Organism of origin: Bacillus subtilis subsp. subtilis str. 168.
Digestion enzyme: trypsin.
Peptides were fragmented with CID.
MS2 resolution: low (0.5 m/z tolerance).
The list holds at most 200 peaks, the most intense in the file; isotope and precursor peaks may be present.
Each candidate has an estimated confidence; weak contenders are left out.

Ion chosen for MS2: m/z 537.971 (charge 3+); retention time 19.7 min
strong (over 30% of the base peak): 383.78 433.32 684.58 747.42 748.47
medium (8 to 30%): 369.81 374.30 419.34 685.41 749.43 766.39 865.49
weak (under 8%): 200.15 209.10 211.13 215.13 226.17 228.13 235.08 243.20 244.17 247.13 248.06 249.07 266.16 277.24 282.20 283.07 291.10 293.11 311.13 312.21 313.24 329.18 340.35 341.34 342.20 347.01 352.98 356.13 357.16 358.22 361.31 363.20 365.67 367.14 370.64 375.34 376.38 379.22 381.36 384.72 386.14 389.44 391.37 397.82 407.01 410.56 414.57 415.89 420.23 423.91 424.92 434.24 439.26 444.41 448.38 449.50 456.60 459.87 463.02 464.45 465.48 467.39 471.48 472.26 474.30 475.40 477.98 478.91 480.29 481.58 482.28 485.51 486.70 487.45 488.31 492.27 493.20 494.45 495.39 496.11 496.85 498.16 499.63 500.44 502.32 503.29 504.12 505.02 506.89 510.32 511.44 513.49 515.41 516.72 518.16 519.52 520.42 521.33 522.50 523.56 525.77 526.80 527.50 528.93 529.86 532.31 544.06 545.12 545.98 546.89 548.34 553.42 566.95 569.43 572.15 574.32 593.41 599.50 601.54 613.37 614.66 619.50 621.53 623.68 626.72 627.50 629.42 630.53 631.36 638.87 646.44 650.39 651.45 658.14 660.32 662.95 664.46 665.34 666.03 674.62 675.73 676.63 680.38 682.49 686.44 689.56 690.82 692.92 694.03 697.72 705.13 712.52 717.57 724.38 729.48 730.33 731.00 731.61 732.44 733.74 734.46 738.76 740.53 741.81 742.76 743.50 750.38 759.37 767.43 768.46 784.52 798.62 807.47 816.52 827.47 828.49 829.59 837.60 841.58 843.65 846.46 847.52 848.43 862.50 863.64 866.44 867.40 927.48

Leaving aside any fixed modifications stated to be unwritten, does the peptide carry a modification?
No modifications to list.

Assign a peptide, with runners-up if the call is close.
NIRTSGHVPGIIYGK
P(correct): 0.99
Alternatives: none

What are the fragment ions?
- y6, 650.39
- y7, 747.42
- y7^2, 374.30
- y8, 846.46
- y8^2, 423.91
- b2, 228.13
- b6, 629.42
- b7, 766.39
- b7^2, 383.78
- b8, 865.49
- b8^2, 433.32
- b11^2, 566.95
- b6 isotope, 630.53
- y6 isotope, 651.45
- y7 isotope, 748.47
- b7 isotope, 767.43
- y8 isotope, 847.52
- b8 isotope, 866.44

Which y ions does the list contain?
y6, y7 and y8.

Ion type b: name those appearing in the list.
b2, b6, b7, b8 and b11.

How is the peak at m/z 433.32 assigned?
m/z 433.32 is b8^2: the first 8 residues (NIRTSGHV), charge 2+.

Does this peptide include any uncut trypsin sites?
missed=1; after R3.